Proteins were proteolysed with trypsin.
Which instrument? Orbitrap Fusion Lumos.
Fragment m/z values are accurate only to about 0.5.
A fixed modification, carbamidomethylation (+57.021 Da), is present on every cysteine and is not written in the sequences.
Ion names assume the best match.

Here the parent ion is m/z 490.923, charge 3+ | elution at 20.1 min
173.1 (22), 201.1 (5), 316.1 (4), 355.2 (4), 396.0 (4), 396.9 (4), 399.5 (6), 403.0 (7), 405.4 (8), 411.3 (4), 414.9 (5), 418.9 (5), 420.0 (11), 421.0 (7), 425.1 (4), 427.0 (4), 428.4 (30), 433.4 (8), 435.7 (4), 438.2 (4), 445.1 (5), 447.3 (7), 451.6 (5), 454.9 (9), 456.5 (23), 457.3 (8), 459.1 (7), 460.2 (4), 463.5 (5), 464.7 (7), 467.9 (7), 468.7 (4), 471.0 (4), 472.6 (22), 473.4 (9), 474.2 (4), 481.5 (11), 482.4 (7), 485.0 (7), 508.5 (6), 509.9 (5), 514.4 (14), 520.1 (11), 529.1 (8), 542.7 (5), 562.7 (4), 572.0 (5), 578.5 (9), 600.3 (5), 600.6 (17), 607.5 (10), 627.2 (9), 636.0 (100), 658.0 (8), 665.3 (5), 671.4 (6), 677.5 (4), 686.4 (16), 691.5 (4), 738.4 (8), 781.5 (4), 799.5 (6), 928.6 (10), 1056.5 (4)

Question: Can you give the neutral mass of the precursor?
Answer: Computed: 1469.747 Da. Method: (m/z − 1.00728) × 3.

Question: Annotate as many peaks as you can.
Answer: 355.2 (y3 +HAK), 671.4 (y6 +SKT), 799.5 (y7 +Q), 928.6 (y8 +E), 1056.5 (y9 +Q), 529.1 (y9(2+)), 578.5 (y10(2+) +V), 636.0 (y11(2+) +D), 316.1 (b3 +SID), 173.1 (a2), 520.1 (y9-H2O(2+) or y9-NH3(2+)), 627.2 (b11(2+) or y11-H2O(2+))

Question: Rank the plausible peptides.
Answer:
#1 SIDVQEQSKTHAK (0.99)

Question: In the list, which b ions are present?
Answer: b3.

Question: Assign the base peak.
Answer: mz=636.0; ion=y11(2+); description=the last 11 residues (DVQEQSKTHAK), charge 2+

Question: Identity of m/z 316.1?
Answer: At m/z 316.1: b3, corresponding to the first 3 residues (SID), charge 1+.

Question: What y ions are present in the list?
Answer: y3, y6, y7, y8, y9, y10 and y11.